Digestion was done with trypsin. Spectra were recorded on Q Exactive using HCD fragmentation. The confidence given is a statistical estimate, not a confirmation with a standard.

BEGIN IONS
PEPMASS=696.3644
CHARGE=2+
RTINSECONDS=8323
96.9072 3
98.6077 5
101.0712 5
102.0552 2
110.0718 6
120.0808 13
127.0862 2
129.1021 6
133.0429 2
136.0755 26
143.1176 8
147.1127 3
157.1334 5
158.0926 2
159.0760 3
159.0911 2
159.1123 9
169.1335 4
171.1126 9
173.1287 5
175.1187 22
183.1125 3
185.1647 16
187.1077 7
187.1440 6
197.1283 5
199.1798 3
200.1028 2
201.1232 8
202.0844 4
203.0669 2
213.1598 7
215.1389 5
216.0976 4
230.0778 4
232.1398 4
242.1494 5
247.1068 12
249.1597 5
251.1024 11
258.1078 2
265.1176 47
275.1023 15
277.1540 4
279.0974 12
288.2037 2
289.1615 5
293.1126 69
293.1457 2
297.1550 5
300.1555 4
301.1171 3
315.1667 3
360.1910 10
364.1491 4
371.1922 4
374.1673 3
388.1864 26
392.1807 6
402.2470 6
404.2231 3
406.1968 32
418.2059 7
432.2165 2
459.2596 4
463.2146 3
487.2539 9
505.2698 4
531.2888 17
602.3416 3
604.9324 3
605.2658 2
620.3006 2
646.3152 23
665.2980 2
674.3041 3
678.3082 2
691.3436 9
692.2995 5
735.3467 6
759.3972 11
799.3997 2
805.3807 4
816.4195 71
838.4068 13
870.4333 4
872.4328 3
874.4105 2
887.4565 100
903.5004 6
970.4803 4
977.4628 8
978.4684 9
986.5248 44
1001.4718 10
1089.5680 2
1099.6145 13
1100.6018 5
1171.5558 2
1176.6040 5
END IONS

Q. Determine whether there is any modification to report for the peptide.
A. The answer is no.

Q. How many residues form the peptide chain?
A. Its length is 12 residues.

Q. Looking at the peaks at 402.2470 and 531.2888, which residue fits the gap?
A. Gap 129.0418: glutamate (E), residue mass 129.0426.

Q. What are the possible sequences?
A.
- EYLVAGIDEINR, 0.99

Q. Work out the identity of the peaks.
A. 102.0552 = a1; 136.0755 = imm Y; 143.1176 = VA-CO internal; 158.0926 = y1-NH3; 171.1126 = VA internal; 175.1187 = y1; 185.1647 = LV-CO internal; 213.1598 = LV internal; 242.1494 = AGI internal; 249.1597 = YL-CO internal; 265.1176 = a2; 275.1023 = b2-H2O; 277.1540 = YL internal; 289.1615 = y2; 293.1126 = b2; 388.1864 = b3-H2O; 402.2470 = y3; 406.1968 = b3; 487.2539 = b4-H2O; 505.2698 = b4; 531.2888 = y4; 646.3152 = y5; 759.3972 = y6; 799.3997 = y7-NH3; 816.4195 = y7; 870.4333 = y8-NH3; 887.4565 = y8; 986.5248 = y9; 1099.6145 = y10